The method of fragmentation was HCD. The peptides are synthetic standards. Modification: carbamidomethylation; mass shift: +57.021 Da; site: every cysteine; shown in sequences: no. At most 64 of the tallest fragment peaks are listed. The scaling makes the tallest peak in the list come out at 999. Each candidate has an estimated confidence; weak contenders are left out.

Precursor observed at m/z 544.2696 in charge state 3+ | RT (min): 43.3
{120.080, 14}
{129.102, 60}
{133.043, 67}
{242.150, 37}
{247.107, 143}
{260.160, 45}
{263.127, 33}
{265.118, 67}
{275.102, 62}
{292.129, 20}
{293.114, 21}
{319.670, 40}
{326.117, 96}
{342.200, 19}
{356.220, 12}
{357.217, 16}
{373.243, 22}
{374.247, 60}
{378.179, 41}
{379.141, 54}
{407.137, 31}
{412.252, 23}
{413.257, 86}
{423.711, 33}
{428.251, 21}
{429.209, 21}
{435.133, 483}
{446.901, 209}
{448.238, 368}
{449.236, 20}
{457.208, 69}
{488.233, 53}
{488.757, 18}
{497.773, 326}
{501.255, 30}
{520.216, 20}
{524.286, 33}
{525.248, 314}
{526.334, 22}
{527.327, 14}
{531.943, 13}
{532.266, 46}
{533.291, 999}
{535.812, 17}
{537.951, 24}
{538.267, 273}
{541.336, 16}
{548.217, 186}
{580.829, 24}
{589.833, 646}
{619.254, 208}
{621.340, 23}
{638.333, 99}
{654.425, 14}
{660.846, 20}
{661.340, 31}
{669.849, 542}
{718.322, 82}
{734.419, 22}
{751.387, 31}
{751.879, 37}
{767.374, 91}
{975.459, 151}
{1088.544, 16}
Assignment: EYCLAVKELFCAK
Conf.: 99%
Alternatives: -
Modified residues: only the fixed ones | Elemental formula: C73H115N17O21S2
Peaks accounted for: Imm-F 120.08; y1-H2O 129.10; Imm-C(cam) 133.04; y4²⁺ 263.13; a2 265.12; b2-H2O 275.10; b2 293.11; y5²⁺ 319.67; y3 378.18; internal FCA 379.14; b7-H2O²⁺ 423.71; internal AVKE 428.25; b3-H2O 435.13; y11³⁺ 446.90; y7²⁺ 448.24; b8-H2O²⁺ 488.23; y8²⁺ 497.77; y12³⁺ 501.26; y9-H2O²⁺ 524.29; y4 525.25; y9²⁺ 533.29; prec-H2O³⁺ 538.27; b4-H2O 548.22; y10-H2O²⁺ 580.83; y10²⁺ 589.83; b5-H2O 619.25; y5 638.33; y11-H2O²⁺ 660.85; y11-NH3²⁺ 661.34; y11²⁺ 669.85; b6-H2O 718.32; y12²⁺ 751.39; y6 767.37; b8-H2O 975.46; b9-H2O 1088.54